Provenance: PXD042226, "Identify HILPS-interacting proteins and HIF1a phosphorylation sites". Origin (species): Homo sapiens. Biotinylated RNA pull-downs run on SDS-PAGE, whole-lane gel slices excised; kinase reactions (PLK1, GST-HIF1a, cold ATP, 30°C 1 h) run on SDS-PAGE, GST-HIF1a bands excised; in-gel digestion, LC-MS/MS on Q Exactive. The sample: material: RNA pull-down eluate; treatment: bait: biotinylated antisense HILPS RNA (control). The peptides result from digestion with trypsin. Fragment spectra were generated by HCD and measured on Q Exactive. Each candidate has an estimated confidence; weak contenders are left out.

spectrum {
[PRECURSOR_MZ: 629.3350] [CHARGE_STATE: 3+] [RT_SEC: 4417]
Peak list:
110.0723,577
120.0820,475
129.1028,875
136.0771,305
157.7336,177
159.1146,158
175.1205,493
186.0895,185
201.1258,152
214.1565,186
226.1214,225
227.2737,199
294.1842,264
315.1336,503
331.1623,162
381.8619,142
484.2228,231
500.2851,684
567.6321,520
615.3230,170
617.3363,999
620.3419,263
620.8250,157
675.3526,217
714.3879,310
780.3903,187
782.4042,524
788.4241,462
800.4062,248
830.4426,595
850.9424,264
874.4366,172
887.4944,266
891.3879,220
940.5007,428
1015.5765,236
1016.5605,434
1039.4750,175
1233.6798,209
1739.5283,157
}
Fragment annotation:
- 175.1205: y1 +R
- 617.3363: y6
- 714.3879: y7 +P
- 940.5007: y9 +PE
- 1233.6798: y12 +PPV
- 850.9424: y16^2+
- 186.0895: b2 +AN
- 315.1336: b3 +E
- 294.1842: internal PPV
Suggested sequence: ANELPQPPVPEPAN(deam)AGKR
Confidence in the match: 0.35
Close rivals: none found